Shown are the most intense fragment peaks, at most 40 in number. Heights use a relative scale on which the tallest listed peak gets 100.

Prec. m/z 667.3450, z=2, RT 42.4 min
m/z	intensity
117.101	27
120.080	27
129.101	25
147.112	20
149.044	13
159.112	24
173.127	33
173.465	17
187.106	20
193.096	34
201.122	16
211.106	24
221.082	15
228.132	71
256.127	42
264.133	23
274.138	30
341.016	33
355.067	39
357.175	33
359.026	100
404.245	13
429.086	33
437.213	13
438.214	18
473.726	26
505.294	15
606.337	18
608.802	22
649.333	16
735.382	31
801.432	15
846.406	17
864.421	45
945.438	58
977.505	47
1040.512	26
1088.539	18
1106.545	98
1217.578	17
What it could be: {"VQELEETTGSLK": "99%"}
Modified residues: none
Error: -1.4 ppm
Intensity explained: 46%
Protein: Ribosome-binding protein 1 (H4Q32_009392, A0ABQ8M6X8)
Location: 1015-1026
Protein's organism: Labeo rohita
Precursor neutral mass: 1332.675 Da
Ions assigned: 147.112 = y1 | 404.245 = y4 | 505.294 = y5 | 606.337 = y6 | 735.382 = y7 | 864.421 = y8 | 977.505 = y9 | 1106.545 = y10 | 228.132 = b2 | 357.175 = b3 | 129.101 = y1-H2O | 846.406 = y8-H2O | 1088.539 = y10-H2O | 1217.578 = y11-NH3 | 608.802 = y11-H2O++ | 211.106 = b2-NH3 | 173.127 = int SL-CO | 201.122 = int SL

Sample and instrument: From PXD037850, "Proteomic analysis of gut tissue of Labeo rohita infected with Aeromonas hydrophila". In terms of species, the sample is from Labeo rohita. Recorded for this sample: material: intestine tissue; treatment: vehicle (PBS injection); time: 48 hours post infection. The protease here was trypsin. Spectra were recorded on Orbitrap Fusion using HCD fragmentation.